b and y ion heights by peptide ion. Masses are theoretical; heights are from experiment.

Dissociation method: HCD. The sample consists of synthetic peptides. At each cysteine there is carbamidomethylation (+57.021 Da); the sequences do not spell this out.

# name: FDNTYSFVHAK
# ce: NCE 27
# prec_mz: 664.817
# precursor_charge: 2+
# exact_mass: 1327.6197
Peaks
147.113: 8% (y1), 218.150: 21% (y2), 263.103: 45% (b2), 355.209: 47% (y3)
377.146: 21% (b3), 426.224: 1% (y7 2+), 454.277: 18% (y4), 476.748: 6% (y8 2+)
478.193: 20% (b4), 533.769: 24% (y9 2+), 591.283: 15% (y10 2+), 601.346: 26% (y5)
641.257: 5% (b5), 688.378: 100% (y6), 728.289: 2% (b6), 851.441: 99% (y7)
875.357: 1% (b7), 952.489: 43% (y8), 974.425: 1% (b8), 1066.532: 40% (y9)
1111.484: 6% (b9), 1181.559: 21% (y10)
END

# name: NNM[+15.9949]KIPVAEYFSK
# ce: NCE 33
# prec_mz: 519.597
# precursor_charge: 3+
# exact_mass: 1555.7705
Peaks
147.113: 31% (y1), 229.093: 11% (b2), 234.145: 35% (y2), 252.615: 2% (b4 2+)
309.157: 6% (b5 2+), 357.684: 9% (b6 2+), 372.682: 2% (y6 2+), 376.129: 14% (b3)
381.213: 28% (y3), 407.218: 3% (b7 2+), 470.742: 22% (y8 2+), 504.223: 12% (b4)
507.258: 2% (b9 2+), 544.277: 42% (y4), 617.308: 37% (b5), 664.850: 3% (y11 2+)
673.319: 26% (y5), 705.840: 2% (b12 2+), 744.356: 100% (y6), 843.425: 22% (y7)
884.466: 3% (b8), 1053.562: 3% (y9)
END

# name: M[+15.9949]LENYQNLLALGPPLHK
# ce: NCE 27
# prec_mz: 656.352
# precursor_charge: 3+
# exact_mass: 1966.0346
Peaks
147.113: 6% (y1), 261.127: 15% (b2), 284.172: 9% (y2), 296.184: 7% (y5 2+)
324.695: 8% (y6 2+), 381.237: 12% (y7 2+), 390.169: 10% (b3), 416.756: 10% (y8 2+)
473.298: 7% (y9 2+), 494.309: 6% (y4), 504.212: 7% (b4), 529.840: 2% (y10 2+)
591.361: 58% (y5), 648.383: 100% (y6), 650.890: 5% (y12 2+), 667.276: 11% (b5)
732.422: 6% (y13 2+), 761.467: 55% (y7), 789.444: 14% (y14 2+), 795.334: 11% (b6)
832.504: 91% (y8), 853.965: 28% (y15 2+), 909.377: 50% (b7), 945.588: 43% (y9)
1022.461: 40% (b8), 1058.672: 5% (y10), 1135.545: 3% (b9), 1172.715: 6% (y11)
1206.582: 9% (b10)
END

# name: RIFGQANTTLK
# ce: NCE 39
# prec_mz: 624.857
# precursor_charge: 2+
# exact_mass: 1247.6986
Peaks
147.113: 100% (y1), 260.197: 49% (y2), 270.192: 17% (b2), 301.674: 13% (b5 2+)
337.193: 6% (b6 2+), 361.245: 18% (y3), 394.214: 6% (b7 2+), 417.261: 31% (b3)
444.738: 24% (b8 2+), 462.292: 7% (y4), 474.282: 28% (b4), 576.335: 4% (y5)
602.341: 95% (b5), 647.372: 3% (y6), 673.378: 87% (b6), 787.421: 73% (b7)
832.452: 3% (y8), 888.469: 25% (b8), 979.521: 3% (y9), 989.516: 36% (b9)
1092.605: 1% (y10), 1102.600: 10% (b10)
END

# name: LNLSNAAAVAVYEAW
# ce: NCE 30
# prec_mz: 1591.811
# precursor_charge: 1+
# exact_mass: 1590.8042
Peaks
205.097: 10% (y1), 228.134: 33% (b2), 276.134: 12% (y2), 341.218: 45% (b3)
542.293: 9% (b5), 613.330: 54% (b6), 684.367: 84% (b7), 755.405: 91% (b8)
854.473: 100% (b9), 925.510: 76% (b10), 1024.579: 33% (b11)
END

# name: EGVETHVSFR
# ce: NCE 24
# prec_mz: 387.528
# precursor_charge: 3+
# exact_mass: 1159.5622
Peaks
175.119: 12% (y1), 187.071: 2% (b2), 286.140: 2% (b3), 322.187: 12% (y2)
323.177: 59% (y5 2+), 373.701: 100% (y6 2+), 409.219: 69% (y3), 438.222: 100% (y7 2+)
487.756: 24% (y8 2+), 508.288: 61% (y4), 516.267: 22% (y9 2+), 645.347: 16% (y5)
746.394: 10% (y6), 875.437: 4% (y7)
END

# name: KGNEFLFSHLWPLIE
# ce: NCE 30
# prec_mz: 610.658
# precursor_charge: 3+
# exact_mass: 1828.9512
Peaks
148.060: 86% (y1), 261.145: 36% (y2), 300.167: 2% (b3), 429.209: 2% (b4)
471.281: 6% (y4), 530.764: 18% (b9 2+), 576.278: 4% (b5), 587.306: 44% (b10 2+)
680.346: 93% (b11 2+), 689.362: 4% (b6), 728.872: 61% (b12 2+), 785.414: 100% (b13 2+)
836.430: 2% (b7), 841.956: 16% (b14 2+), 923.462: 2% (b8), 1060.521: 3% (b9)
1173.605: 10% (b10), 1359.684: 6% (b11)
END

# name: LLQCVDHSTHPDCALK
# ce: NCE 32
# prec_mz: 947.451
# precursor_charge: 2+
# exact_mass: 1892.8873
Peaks
147.113: 13% (y1), 227.175: 24% (b2), 331.234: 10% (y3), 355.234: 18% (b3)
491.265: 34% (y4), 515.265: 16% (b4), 606.292: 11% (y5), 703.344: 100% (y6)
770.338: 29% (y13 2+), 782.338: 34% (b13 2+), 817.856: 36% (b14 2+), 834.367: 26% (y14 2+)
840.403: 19% (y7), 866.419: 16% (b7), 874.398: 13% (b15 2+), 890.909: 20% (y15 2+)
941.451: 24% (y8), 953.451: 8% (b8), 1028.483: 30% (y9), 1165.542: 32% (y10)
1191.557: 49% (b10), 1280.569: 37% (y11), 1379.637: 15% (y12), 1403.637: 18% (b12)
1539.668: 23% (y13)
END

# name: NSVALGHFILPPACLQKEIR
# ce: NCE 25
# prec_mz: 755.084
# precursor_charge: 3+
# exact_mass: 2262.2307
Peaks
175.119: 4% (y1), 202.082: 6% (b2), 288.203: 16% (y2), 301.151: 11% (b3)
372.188: 12% (b4), 417.246: 3% (y3), 470.256: 2% (b9 2+), 473.761: 6% (y7 2+)
485.272: 5% (b5), 526.798: 3% (b10 2+), 542.293: 3% (b6), 575.324: 3% (b11 2+)
606.332: 100% (y10 2+), 662.874: 6% (y11 2+), 673.399: 3% (y5), 679.352: 6% (b7)
719.416: 4% (y12 2+), 739.385: 4% (b14 2+), 786.483: 3% (y6), 792.950: 11% (y13 2+)
826.421: 4% (b8), 861.480: 16% (y14 2+), 889.990: 31% (y15 2+), 939.505: 13% (b9)
946.514: 18% (y7), 982.051: 23% (y17 2+), 988.525: 17% (b18 2+), 1031.585: 7% (y18 2+)
1052.589: 44% (b10), 1114.604: 14% (y9), 1211.656: 19% (y10)
END

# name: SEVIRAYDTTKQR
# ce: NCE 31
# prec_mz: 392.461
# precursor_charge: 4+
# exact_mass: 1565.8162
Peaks
175.119: 31% (y1), 216.140: 14% (y3 2+), 217.082: 46% (b2), 266.664: 29% (y4 2+)
303.178: 70% (y2), 317.188: 55% (y5 2+), 374.701: 5% (y6 2+), 380.204: 11% (y9 3+)
417.898: 39% (y10 3+), 431.272: 100% (y3), 450.921: 92% (y11 3+), 493.935: 10% (y12 3+)
532.320: 64% (y4), 569.802: 26% (y9 2+), 626.344: 69% (y10 2+), 633.368: 38% (y5)
675.878: 8% (y11 2+), 748.395: 19% (y6), 819.436: 10% (b7)
END

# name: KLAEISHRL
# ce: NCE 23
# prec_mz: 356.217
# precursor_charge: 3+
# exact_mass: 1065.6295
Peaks
213.135: 13% (y3 2+), 242.186: 2% (b2), 256.651: 26% (y4 2+), 288.203: 11% (y2)
313.193: 22% (y5 2+), 313.223: 1% (b3), 321.695: 1% (b6 2+), 377.714: 16% (y6 2+)
413.233: 81% (y7 2+), 425.262: 59% (y3), 442.266: 28% (b4), 468.275: 2% (b8 2+)
469.775: 93% (y8 2+), 512.294: 100% (y4), 555.350: 10% (b5), 625.378: 24% (y5)
642.382: 1% (b6), 754.421: 17% (y6), 825.458: 9% (y7)
END

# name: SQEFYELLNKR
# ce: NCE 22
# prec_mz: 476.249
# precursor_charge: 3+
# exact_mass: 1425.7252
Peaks
216.098: 23% (b2), 322.216: 4% (y5 2+), 345.140: 4% (b3), 386.737: 2% (y6 2+)
417.257: 2% (y3), 468.269: 8% (y7 2+), 530.341: 3% (y4), 541.803: 20% (y8 2+)
606.325: 100% (y9 2+), 643.425: 2% (y5), 670.354: 4% (y10 2+), 772.468: 2% (y6)
END

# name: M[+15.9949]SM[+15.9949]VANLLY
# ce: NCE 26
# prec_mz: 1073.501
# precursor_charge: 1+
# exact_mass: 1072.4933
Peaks
235.075: 3% (b2), 382.110: 19% (b3), 481.179: 33% (b4), 552.216: 32% (b5)
593.329: 1% (y5), 666.259: 29% (b6), 692.398: 2% (y6), 779.343: 100% (b7)
839.433: 2% (y7), 892.427: 54% (b8)
END